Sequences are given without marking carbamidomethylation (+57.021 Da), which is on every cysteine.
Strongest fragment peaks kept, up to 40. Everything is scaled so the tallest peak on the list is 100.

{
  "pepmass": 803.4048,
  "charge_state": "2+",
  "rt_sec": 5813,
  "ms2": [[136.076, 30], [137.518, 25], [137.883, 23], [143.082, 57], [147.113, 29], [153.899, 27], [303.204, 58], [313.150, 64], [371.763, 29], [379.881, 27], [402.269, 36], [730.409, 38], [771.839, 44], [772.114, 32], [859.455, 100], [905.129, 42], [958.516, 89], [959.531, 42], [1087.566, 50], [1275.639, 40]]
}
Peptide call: AASTSTEVENDVVGVK, very strong
Mods: none
Molecular formula: C66H112N18O28
Theoretical neutral mass: 1604.7893 Da
Precursor mass error: +3.5 ppm
Explained intensity: 64%
Bond coverage: 9 of 15
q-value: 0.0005
Taxon: Physcomitrium patens
Neutral mass: 1604.795 Da
Peptide ends: one end was not made by the enzyme
Fragment ions: {"b2": 143.082, "y1": 147.113, "y3": 303.204, "b4-H2O": 313.150, "y4": 402.269, "y7": 730.409, "y8": 859.455, "y9": 958.516, "y10": 1087.566, "y12": 1275.639}

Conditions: Organism: Physcomitrium patens. Sample conditions: material: protonema; treatment: low light; mixed genotypes: wild type background (plastid roGFP2 sensor line) and gr1 knockout. The sample was digested using trypsin. Instrument and fragmentation method: Q Exactive, HCD.